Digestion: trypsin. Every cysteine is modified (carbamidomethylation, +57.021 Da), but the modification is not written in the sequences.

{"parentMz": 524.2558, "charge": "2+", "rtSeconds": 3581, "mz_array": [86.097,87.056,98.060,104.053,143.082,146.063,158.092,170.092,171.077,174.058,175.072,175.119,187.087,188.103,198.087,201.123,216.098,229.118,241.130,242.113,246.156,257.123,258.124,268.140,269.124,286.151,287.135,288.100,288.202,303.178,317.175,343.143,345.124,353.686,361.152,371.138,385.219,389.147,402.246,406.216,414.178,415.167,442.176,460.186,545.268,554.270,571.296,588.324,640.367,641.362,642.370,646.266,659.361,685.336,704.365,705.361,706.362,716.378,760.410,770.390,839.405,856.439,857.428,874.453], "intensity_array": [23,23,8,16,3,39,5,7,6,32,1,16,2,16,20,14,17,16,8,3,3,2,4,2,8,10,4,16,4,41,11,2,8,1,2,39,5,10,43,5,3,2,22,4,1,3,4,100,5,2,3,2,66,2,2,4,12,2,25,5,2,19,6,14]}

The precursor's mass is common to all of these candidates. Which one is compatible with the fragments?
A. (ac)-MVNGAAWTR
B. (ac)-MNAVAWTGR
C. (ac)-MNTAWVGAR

C

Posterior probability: 0.99
Fragment assignments: y1 175.12, y2 246.16, y3 303.18, y4 402.25, y5 588.32, y6 659.36, y7 760.41, y8 874.45, b1 174.06, b2 288.10, b3 389.15, b4 460.19, b5 646.27, y1-NH3 158.09, y3-NH3 286.15, y4-NH3 385.22, y5-NH3 571.30, y8-H2O 856.44, y8-NH3 857.43, b3-H2O 371.14, b4-H2O 442.18, a1 146.06, a3 361.15, internal NT-CO 188.10, internal NT-H2O 198.09, internal NT 216.10, internal AW 258.12, internal NTA-H2O 269.12, internal NTA 287.14, imm N 87.06, imm M 104.05